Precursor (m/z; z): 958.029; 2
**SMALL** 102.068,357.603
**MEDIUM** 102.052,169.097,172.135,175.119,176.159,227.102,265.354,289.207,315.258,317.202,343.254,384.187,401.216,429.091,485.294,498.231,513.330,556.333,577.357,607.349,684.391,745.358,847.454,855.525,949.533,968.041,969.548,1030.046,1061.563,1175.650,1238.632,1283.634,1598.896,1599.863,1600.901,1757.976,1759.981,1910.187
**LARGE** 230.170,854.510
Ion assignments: {"y1": 175.119, "y3": 401.216, "y7": 854.510, "y8": 969.548, "b1": 317.202, "b3": 485.294, "b4": 556.333, "b5": 684.391, "b6": 847.454, "b8": 1061.563, "y3-NH3": 384.187, "y4-NH3": 498.231, "a1": 289.207, "precursor-NH3²⁺": 949.533, "internal-PA": 169.097, "internal-PE": 227.102, "intact tag": 230.170}
Candidate: [TMT6plex]-SPAAQYVDLLLNPER (prob. 99%)
Elemental formula: C83[13C]4H140N21[15N]O26
Monoisotopic mass: 1914.0414 Da
Share of listed intensity explained: 57%
Bonds covered: 9 of 14
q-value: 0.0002
From protein: Endoplasmic reticulum oxidoreductase 1 beta (Ero1b, A0A8I6A3H1)
Protein's organism: Rattus norvegicus
Observed mass: 1914.043 Da

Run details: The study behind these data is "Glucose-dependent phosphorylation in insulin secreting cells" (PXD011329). Species: Rattus norvegicus. Conditions of this sample: strain: INS-1E; material: cell lysate; medium: Krebs-Ringer bicarbonate HEPES buffer; multiplexed conditions: high glucose 16.7 mM and low glucose 2.5 mM at 5, 30 and 60 min. The protease used was trypsin. Instrument = LTQ Orbitrap Elite.